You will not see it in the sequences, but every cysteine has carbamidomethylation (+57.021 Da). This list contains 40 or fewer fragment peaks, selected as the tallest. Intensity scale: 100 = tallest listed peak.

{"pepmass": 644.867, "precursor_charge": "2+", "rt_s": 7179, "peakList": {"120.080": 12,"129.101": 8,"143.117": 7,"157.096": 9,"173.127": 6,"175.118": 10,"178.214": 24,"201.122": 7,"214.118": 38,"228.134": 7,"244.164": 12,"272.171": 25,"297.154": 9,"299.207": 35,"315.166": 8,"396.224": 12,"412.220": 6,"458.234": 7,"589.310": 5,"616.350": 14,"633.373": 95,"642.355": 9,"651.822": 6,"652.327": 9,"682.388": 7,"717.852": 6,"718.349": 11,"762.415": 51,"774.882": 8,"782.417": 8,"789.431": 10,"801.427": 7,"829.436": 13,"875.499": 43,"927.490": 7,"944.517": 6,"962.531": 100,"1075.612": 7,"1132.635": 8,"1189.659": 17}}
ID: VGGLSLEPFLTR [99%]
Matched intensity: 66%
Residues the ladder does not order: P8-T11
Peaks accounted for: imm. F at 120.080, a2 at 129.101, b2 at 157.096, LS-28 internal at 173.127, y1 at 175.118, LS internal at 201.122, b3 at 214.118, GGL internal at 228.134, GGLS internal at 315.166, b5-18 at 396.224, y5-17 at 616.350, y5 at 633.373, y6 at 762.415, y7 at 875.499, y8-18 at 944.517, y8 at 962.531, y9 at 1075.612, y10 at 1132.635, y11 at 1189.659

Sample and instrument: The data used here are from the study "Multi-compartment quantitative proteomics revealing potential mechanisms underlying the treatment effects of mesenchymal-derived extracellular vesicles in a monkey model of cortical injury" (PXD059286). The sample under study is from Macaca mulatta. The sample: material: depleted plasma; health: cortical injury of primary motor cortex; time: 14 days after injury (before second infusion). Protease used: trypsin. Precursors were fragmented using HCD; instrument: Orbitrap Fusion Lumos.